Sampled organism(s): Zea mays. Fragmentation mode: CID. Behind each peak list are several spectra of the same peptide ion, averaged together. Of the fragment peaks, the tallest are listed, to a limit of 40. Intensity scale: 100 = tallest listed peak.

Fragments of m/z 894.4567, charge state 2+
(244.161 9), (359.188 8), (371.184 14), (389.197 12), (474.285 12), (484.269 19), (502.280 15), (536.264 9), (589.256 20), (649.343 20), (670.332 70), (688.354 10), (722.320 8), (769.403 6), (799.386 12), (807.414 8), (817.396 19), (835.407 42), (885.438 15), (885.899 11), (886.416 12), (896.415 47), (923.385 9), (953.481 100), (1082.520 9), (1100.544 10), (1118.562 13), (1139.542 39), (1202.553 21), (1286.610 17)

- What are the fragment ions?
  m/z 244.161: y2 +PK
m/z 359.188: y3 +D
m/z 670.332: y6 +PDV
m/z 769.403: y7 +V
m/z 953.481: y9 +PS
m/z 1082.520: y10 +E
m/z 1139.542: y11 +G
m/z 1286.610: y12 +F
m/z 389.197: b4
m/z 502.280: b5 +L
m/z 649.343: b6 +F
m/z 835.407: b8 +GE
m/z 1118.562: b11 +PSV
m/z 371.184: b4-H2O
m/z 484.269: b5-H2O
m/z 688.354: b7-H2O
m/z 817.396: b8-H2O
m/z 1100.544: b11-H2O
m/z 474.285: a5
m/z 807.414: a8
m/z 885.438: parent-H2O^2

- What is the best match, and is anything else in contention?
  LSTSLFGEPSVPDVDPK (high)

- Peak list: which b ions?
  b4, b5, b6, b8 and b11.

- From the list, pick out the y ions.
  y2, y3, y6, y7, y9, y10, y11 and y12.